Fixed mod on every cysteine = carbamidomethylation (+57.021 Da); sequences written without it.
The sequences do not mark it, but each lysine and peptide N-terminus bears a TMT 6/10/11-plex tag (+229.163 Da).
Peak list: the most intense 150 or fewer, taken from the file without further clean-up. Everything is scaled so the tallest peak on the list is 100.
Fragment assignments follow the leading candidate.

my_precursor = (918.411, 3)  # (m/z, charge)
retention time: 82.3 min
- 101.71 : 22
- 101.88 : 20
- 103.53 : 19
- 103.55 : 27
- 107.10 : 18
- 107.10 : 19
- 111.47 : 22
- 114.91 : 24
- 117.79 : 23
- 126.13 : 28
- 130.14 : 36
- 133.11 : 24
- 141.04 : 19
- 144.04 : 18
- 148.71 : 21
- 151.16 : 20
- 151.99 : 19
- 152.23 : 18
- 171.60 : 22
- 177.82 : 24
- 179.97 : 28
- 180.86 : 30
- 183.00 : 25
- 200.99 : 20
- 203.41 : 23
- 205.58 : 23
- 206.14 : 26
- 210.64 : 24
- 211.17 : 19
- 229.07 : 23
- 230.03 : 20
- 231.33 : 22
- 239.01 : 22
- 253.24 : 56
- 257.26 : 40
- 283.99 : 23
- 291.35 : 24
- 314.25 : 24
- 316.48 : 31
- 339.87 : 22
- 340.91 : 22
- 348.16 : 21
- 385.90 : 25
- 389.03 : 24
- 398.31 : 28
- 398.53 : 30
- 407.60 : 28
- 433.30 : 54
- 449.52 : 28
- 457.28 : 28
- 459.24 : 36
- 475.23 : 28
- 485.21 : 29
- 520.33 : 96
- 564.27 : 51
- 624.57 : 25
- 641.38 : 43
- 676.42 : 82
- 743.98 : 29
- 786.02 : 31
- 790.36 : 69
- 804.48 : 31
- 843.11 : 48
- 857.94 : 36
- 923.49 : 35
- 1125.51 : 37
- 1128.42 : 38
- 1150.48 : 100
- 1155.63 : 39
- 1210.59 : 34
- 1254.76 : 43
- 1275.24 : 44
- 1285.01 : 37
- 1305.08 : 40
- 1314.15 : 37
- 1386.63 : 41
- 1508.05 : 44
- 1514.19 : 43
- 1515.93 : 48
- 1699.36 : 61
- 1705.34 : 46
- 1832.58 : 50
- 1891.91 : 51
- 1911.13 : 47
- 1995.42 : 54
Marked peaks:
y2	433.30
y3	520.33
y5	676.42
y6	804.48
b3	564.27
b5	790.36
b9	1150.48
reporter	126.13
reporter	130.14
Match: CSSPEGTSDYTCTCNQGVSGK - strong, 90%
Matched intensity: 19%; Precursor neutral mass: 2752.211 Da; Order not fixed by the main ion series: C1-S3, P4-E5, G6-D9, Y10-N15, G17-V18, G20-K21

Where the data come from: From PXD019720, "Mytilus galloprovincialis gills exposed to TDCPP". The sample material stems from Mytilus galloprovincialis. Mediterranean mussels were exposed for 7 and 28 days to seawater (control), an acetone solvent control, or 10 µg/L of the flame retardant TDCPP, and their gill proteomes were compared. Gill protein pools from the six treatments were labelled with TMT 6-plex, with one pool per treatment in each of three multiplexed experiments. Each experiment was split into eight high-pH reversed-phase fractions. Sample details: run type: fraction series; material: gills; mixed conditions: control, solvent control (acetone) and TDCPP 10 µg/L at 7 and 28 days; extract: high pH reversed-phase peptide fraction; fraction: fraction 3. The sample was digested using trypsin. The instrument used was LTQ Orbitrap Elite.